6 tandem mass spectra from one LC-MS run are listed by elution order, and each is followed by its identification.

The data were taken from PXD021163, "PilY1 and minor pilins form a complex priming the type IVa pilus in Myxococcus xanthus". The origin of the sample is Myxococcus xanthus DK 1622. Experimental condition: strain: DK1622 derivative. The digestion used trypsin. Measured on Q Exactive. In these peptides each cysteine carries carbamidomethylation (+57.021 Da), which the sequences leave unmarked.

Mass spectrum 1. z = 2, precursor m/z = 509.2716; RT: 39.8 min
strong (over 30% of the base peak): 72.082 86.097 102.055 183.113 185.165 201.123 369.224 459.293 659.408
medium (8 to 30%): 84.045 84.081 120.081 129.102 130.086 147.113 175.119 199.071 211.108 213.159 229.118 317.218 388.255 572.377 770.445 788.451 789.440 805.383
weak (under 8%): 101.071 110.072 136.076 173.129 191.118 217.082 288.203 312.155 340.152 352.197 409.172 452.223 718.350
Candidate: VLSSFDPPR
Estimated confidence: 0.99
Modified residues: none
Theoretical neutral mass: 1016.5291 Da
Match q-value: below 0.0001
Source protein: Nucleotidyltransferase family protein (MXAN_1047, Q1DDG5)
Position in protein: 39-47
Annotation: 72.082 = immonium V, 86.097 = immonium L/I, 120.081 = immonium F, 173.129 = internal LS-CO, 175.119 = y1+, 183.113 = internal LS-H2O, 185.165 = a2+, 201.123 = internal LS, 213.159 = b2+, 352.197 = y3-NH3+, 369.224 = y3+, 718.350 = y6+, 805.383 = y7+
Looks chimeric with: EVESLAAGLK/2 at m/z 508.79, with 147.113 = y1+, 229.118 = b2+, 317.218 = y3+, 388.255 = y4+, 459.293 = y5+, 572.377 = y6+, 659.408 = y7+, 788.451 = y8+

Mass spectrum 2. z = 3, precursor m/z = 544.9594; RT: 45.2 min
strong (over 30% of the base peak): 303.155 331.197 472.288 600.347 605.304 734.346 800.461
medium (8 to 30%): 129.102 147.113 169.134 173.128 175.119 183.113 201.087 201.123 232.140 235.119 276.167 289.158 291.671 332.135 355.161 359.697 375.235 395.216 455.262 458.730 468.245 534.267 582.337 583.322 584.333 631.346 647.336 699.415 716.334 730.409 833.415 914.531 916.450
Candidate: HPDLAAEVTVQPVTR
Estimated confidence: 0.99
Modified residues: none
Theoretical neutral mass: 1631.8631 Da
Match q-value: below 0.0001
Source protein: Uroporphyrinogen decarboxylase (hemE, Q1D1F0)
Position in protein: 47-61
Annotation: 173.128 = internal VT-CO, 175.119 = y1+, 183.113 = internal VT-H2O, 201.087 = internal AE, 201.123 = internal VT, 235.119 = b2+, 276.167 = y2+, 291.671 = y5-H2O++, 303.155 = b6++, 332.135 = b3-H2O+, 375.235 = y3+, 455.262 = y4-NH3+, 458.730 = b9-H2O++, 468.245 = internal PDLAA, 472.288 = y4+, 534.267 = b5+, 582.337 = y5-H2O+, 583.322 = y5-NH3+, 600.347 = y5+, 605.304 = b6+, 699.415 = y6+, 716.334 = b7-H2O+, 734.346 = b7+, 800.461 = y7+, 833.415 = b8+, 916.450 = b9-H2O+

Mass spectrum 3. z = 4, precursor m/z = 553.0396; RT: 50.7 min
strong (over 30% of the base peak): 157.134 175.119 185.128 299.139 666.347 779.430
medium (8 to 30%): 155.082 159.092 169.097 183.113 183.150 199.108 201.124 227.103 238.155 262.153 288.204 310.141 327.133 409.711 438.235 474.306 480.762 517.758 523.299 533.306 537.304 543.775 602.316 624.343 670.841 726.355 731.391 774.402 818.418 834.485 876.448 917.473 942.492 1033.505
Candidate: ALVGTGLEQHAVSGDHYSVLR
Estimated confidence: 0.90
Modified residues: none
Theoretical neutral mass: 2208.1287 Da
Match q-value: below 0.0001
Source protein: Non-ribosomal peptide synthetase/polyketide synthase (MXAN_3779, Q1D5W2)
Position in protein: 14234-14254
Annotation: 157.134 = a2+, 175.119 = y1+, 185.128 = b2+, 288.204 = y2+, 474.306 = y4+, 602.316 = y11++, 670.841 = y12++, 726.355 = y13-NH3++, 1033.505 = y9+

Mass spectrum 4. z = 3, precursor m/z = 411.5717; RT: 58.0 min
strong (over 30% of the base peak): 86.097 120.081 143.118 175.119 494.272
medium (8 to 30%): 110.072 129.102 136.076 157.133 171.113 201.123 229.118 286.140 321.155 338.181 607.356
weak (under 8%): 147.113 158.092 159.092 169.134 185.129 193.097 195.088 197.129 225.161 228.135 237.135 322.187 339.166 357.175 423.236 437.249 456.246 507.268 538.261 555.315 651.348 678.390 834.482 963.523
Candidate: AVVEGVALGVYR
Estimated confidence: 0.99
Modified residues: none
Theoretical neutral mass: 1231.6925 Da
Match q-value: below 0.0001
Source protein: Probable cytosol aminopeptidase (pepA, Q1D2K4)
Position in protein: 127-138
Annotation: 86.097 = immonium L/I, 136.076 = immonium Y, 143.118 = a2+, 157.133 = internal AL-CO, 158.092 = y1-NH3+, 171.113 = b2+, 175.119 = y1+, 185.129 = internal AL, 201.123 = internal VE-CO, 228.135 = internal GVA, 229.118 = internal VE, 286.140 = internal VEG, 321.155 = y2-NH3+, 338.181 = y2+, 357.175 = internal EGVA, 437.249 = y3+, 456.246 = b5+, 494.272 = y4+, 555.315 = b6+, 607.356 = y5+, 678.390 = y6+, 834.482 = y8+, 963.523 = y9+

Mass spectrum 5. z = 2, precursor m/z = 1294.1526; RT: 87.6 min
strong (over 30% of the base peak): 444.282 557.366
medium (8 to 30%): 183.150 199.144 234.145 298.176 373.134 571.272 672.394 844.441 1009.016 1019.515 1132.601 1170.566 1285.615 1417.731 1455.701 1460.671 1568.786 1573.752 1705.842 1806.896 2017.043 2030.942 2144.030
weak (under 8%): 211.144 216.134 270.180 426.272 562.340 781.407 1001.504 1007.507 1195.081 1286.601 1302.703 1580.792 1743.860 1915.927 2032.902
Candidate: VVAGEDPITHLGLDYYGDDLPLSK
Estimated confidence: 0.99
Modified residues: none
Theoretical neutral mass: 2586.2853 Da
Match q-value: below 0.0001
Source protein: Myo-inositol-1-phosphate synthase (MXAN_0452, Q1DF51)
Position in protein: 421-444
Annotation: 183.150 = internal PI-CO, 199.144 = b2+, 211.144 = internal PI, 216.134 = y2-H2O+, 234.145 = y2+, 270.180 = b3+, 298.176 = internal PLS, 373.134 = internal AGED, 426.272 = y4-H2O+, 444.282 = y4+, 557.366 = y5+, 571.272 = b6+, 672.394 = y6+, 781.407 = b8+, 844.441 = y8+, 1001.504 = b10-H2O+, 1007.507 = y9+, 1009.016 = y18++, 1019.515 = b10+, 1132.601 = b11+, 1170.566 = y10+, 1195.081 = y22++, 1302.703 = b13+, 1417.731 = b14+, 1455.701 = y13+, 1568.786 = y14+, 1580.792 = b15+, 1705.842 = y15+, 1743.860 = b16+, 1806.896 = y16+, 2017.043 = y18+, 2030.942 = b19+, 2144.030 = b20+

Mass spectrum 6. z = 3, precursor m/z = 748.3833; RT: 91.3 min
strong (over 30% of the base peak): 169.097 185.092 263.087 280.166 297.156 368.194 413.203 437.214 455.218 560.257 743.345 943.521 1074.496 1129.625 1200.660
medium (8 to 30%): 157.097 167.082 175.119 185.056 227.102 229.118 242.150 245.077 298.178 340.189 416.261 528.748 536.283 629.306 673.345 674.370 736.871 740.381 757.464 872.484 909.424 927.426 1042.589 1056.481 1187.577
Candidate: VYHSAANPSFIQVGVLPSLDE
Estimated confidence: 0.90
Modified residues: none
Theoretical neutral mass: 2242.1270 Da
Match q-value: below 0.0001
Source protein: Hydrolase, CocE/NonD family (MXAN_3810, Q1D5T1)
Position in protein: 625-645
Annotation: 245.077 = y2-H2O+, 263.087 = y2+, 280.166 = internal LPS-H2O, 298.178 = internal LPS, 413.203 = internal PSLD, 455.218 = b9-H2O++, 528.748 = b10-H2O++, 560.257 = y5+, 629.306 = b6+, 673.345 = y6+, 743.345 = b7+, 909.424 = b9-H2O+, 927.426 = b9+, 1056.481 = b10-H2O+, 1074.496 = b10+, 1187.577 = b11+